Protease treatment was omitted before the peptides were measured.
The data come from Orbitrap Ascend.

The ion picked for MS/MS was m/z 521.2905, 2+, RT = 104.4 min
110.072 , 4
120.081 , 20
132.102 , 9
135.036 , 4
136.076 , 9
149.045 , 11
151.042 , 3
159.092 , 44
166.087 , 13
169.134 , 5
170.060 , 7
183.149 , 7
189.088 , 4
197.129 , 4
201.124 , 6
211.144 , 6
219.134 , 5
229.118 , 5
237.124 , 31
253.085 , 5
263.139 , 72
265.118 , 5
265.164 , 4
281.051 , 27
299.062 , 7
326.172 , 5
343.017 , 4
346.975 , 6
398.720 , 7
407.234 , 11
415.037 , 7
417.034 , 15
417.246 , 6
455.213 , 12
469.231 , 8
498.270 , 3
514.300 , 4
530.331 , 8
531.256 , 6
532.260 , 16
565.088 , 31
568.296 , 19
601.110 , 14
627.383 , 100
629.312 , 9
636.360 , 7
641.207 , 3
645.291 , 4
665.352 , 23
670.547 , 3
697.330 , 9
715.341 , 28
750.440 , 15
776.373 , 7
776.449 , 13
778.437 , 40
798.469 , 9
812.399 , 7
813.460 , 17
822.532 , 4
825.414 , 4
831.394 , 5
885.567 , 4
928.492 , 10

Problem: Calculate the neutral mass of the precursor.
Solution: From (m/z − 1.00728) × 2 we get 1040.566 Da.

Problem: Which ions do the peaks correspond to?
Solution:
132.102 y1
159.092 imm W
201.124 a2
229.118 b2
398.720 y6-NH3²⁺
407.234 y6²⁺
417.246 y3
530.331 y4
627.383 y5
813.460 y6
928.492 y7

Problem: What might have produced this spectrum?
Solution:
1. LDWPIERL 99%